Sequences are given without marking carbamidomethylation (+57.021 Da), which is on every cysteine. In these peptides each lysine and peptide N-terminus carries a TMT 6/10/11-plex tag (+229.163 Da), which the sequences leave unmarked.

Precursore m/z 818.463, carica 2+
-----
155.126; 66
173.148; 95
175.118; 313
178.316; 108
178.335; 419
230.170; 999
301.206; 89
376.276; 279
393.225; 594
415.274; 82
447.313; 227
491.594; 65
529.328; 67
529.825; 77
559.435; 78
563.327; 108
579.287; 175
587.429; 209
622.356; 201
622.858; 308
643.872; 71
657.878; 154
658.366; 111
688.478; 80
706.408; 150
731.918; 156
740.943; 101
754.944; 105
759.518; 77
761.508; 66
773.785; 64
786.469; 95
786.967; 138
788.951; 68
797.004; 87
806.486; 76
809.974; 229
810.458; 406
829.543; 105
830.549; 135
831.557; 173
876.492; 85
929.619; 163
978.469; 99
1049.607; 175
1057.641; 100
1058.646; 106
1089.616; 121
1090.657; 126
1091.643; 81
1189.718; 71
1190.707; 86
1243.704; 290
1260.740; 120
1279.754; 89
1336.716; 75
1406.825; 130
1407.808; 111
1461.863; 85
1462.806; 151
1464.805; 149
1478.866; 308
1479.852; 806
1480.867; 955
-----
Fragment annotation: y1 = 175.118 | y3 = 393.225 | y5 = 579.287 | y9 = 978.469 | b1 = 301.206 | b4 = 829.543 | b6 = 1057.641 | b6(2+) = 529.328 | b8 = 1243.704 | b8(2+) = 622.356 | b9(2+) = 657.878 | cleaved tag = 230.170 | b6(2+) M+1 = 529.825 | b8(2+) M+1 = 622.858 | b6 M+1 = 1058.646
Ranked matches:
* AKGNVEADAFR (firm, 99%)
Mods: only the fixed ones
Theoretical neutral mass: 1634.9146 Da
Intensity explained: 31%
Bonds covered: 7 of 10
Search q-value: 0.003
Observed mass: 1634.911 Da
Order taken from the database: G3-N4, V5-E6, A7-D8
Probable co-eluting peptide: KTAAVCVAK, 2+, precursor 818.01. Ions: y1 = 376.276 | y2 = 447.313 | b2 = 688.478 | y4 = 706.408 | b3 = 759.518 | b4 = 830.549 | b5 = 929.619

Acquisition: Species sampled: Homo sapiens. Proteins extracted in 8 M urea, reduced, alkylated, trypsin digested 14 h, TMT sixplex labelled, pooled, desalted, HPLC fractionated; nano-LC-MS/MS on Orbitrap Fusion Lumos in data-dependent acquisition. Enzymatic digestion was performed using trypsin. Precursors were fragmented using HCD; instrument: Orbitrap Fusion Lumos.